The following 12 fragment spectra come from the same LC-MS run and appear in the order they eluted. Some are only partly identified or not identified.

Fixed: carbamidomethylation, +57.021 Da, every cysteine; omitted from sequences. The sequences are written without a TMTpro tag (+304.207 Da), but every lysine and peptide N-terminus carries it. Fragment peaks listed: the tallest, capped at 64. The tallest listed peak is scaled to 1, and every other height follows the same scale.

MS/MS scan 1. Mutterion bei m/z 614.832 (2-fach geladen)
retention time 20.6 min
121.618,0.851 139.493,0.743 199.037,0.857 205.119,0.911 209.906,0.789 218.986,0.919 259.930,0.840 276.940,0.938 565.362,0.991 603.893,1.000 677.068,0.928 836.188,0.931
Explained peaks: no assignments
Proposed sequence: no reliable match

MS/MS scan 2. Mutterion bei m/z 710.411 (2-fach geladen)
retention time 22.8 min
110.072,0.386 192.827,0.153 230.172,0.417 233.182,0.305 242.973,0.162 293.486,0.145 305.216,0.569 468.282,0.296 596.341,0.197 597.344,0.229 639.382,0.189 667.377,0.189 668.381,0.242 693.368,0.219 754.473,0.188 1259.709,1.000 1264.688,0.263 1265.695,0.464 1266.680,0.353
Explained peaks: no assignments
Proposed sequence: no peptide assigned

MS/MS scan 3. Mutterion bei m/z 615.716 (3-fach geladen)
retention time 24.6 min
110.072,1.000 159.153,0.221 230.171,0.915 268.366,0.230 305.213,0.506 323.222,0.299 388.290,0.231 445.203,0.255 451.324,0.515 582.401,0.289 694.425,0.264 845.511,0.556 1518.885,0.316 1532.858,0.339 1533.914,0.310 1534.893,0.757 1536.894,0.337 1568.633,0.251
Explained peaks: no assignments
Proposed sequence: not identified

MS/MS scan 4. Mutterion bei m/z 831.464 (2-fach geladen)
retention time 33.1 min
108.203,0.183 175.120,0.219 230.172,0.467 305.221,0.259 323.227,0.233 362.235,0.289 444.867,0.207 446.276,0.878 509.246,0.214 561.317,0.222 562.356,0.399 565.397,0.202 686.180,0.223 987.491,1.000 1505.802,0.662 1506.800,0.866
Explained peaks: [(175.120, "y1 +R"), (446.276, "y4 +TLG"), (987.491, "y10"), (362.235, "b1 +G"), (562.356, "b3 +VT")]
Proposed sequence: GVTIPNSGADTLGR, 0.90

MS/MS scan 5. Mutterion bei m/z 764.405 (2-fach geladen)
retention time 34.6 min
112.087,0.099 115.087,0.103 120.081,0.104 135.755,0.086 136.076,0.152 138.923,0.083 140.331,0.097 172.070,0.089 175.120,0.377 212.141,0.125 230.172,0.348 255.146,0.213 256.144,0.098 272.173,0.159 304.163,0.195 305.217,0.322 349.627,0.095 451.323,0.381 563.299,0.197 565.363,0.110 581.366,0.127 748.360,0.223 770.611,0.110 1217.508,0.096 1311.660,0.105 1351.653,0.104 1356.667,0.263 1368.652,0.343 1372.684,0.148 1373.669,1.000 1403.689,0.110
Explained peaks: no assignments
Proposed sequence: no confident match

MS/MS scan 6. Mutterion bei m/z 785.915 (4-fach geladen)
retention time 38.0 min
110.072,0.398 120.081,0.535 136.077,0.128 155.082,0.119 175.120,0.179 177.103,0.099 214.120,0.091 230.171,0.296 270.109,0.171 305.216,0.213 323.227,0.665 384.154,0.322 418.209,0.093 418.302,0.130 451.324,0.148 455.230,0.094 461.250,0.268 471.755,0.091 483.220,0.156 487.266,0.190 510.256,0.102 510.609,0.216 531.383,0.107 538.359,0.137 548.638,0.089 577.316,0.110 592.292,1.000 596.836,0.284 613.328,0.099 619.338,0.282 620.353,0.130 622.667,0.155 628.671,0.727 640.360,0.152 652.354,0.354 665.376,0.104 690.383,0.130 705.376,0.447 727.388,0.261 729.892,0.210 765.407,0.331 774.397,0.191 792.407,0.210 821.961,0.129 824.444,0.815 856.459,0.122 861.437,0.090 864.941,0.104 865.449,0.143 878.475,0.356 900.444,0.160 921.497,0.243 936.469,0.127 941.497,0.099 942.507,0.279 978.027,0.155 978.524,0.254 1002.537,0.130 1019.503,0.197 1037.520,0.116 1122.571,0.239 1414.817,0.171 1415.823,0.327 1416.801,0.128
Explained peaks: no assignments
Proposed sequence: no confident match

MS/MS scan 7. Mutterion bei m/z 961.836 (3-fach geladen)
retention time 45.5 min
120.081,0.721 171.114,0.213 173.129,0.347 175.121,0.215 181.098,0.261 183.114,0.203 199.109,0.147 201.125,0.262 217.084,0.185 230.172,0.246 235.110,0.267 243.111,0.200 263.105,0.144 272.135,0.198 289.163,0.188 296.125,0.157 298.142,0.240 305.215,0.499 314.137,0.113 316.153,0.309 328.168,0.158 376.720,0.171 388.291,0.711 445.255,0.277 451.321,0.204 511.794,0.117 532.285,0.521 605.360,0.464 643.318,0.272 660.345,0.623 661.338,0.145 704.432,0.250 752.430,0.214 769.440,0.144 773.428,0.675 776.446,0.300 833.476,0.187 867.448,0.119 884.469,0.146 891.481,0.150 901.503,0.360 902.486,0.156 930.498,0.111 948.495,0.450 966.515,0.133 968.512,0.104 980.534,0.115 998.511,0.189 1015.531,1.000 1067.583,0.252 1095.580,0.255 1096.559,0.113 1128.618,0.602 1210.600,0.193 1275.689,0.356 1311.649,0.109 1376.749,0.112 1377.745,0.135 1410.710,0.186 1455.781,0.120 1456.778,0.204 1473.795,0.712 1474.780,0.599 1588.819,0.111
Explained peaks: no assignments
Proposed sequence: no peptide assigned

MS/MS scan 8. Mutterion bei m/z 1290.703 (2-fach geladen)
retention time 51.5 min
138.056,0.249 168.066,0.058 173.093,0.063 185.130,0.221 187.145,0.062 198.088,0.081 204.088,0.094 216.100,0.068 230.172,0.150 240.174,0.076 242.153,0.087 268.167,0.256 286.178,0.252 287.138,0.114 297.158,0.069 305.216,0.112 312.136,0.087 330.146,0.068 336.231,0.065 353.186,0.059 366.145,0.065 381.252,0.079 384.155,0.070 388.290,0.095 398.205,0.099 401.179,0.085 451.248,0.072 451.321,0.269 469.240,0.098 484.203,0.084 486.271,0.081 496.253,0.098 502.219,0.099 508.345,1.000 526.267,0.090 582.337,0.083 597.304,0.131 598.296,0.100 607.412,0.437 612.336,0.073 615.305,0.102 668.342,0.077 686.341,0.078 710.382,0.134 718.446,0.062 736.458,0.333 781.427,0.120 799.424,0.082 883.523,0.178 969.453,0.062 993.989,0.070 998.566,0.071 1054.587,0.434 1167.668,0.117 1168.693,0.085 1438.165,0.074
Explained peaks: no assignments
Proposed sequence: unassigned

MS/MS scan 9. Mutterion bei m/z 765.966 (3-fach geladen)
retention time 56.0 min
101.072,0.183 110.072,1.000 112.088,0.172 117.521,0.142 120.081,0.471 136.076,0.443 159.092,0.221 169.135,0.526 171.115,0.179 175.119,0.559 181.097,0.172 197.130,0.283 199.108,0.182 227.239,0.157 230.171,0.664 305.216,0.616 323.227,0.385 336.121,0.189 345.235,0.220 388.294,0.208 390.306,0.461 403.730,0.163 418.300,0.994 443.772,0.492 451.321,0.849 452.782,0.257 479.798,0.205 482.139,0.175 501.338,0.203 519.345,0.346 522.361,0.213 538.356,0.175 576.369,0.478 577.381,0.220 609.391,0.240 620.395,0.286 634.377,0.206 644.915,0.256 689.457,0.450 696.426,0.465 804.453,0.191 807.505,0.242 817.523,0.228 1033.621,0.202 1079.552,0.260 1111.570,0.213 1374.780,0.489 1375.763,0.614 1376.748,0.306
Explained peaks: no assignments
Proposed sequence: unidentified

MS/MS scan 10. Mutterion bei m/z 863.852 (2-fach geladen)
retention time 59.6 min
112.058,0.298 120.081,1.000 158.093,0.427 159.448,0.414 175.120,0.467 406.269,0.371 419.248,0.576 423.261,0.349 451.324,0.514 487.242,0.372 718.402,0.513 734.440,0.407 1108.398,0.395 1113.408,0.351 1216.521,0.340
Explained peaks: no assignments
Proposed sequence: no confident match

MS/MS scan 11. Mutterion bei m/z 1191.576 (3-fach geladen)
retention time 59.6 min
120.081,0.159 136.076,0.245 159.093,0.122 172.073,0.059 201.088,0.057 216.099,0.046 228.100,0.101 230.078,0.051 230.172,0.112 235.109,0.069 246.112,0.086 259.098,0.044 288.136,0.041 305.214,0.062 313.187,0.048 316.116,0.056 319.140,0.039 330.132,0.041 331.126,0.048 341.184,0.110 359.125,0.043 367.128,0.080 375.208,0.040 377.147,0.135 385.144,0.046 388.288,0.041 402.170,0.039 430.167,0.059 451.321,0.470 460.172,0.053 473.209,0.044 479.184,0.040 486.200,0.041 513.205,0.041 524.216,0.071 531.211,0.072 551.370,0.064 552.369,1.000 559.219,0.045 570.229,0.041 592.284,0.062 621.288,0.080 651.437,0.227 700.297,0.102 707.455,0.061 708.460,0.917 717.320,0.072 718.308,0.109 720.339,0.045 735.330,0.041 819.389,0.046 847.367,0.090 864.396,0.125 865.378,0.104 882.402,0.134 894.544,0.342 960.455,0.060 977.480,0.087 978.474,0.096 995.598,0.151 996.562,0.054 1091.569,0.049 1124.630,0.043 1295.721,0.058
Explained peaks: no assignments
Proposed sequence: unknown

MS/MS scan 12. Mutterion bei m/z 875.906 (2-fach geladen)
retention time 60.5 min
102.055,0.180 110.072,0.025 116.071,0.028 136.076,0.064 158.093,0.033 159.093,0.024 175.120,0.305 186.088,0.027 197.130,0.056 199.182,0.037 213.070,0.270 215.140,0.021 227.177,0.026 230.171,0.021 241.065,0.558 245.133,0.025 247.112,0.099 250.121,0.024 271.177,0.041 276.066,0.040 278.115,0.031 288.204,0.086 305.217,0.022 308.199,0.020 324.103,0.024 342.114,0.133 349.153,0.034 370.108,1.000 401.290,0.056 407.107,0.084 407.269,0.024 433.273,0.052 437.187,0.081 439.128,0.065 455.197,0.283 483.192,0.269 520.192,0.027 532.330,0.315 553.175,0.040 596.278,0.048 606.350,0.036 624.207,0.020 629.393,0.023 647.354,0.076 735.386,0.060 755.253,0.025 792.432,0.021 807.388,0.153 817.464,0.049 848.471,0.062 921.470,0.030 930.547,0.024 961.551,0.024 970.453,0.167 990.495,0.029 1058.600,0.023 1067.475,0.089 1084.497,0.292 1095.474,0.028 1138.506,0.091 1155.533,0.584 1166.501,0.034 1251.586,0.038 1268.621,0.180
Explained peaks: no assignments
Proposed sequence: unidentified

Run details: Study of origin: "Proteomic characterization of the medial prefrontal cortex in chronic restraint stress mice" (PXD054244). Sample source (organism): Mus musculus. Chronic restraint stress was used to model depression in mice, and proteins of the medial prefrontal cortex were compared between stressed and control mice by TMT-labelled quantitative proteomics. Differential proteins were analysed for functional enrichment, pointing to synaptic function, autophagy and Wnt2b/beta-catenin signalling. Recorded for this sample: material: medial prefrontal cortex. Peptides were generated by digestion with trypsin. The instrument was Orbitrap Fusion Lumos.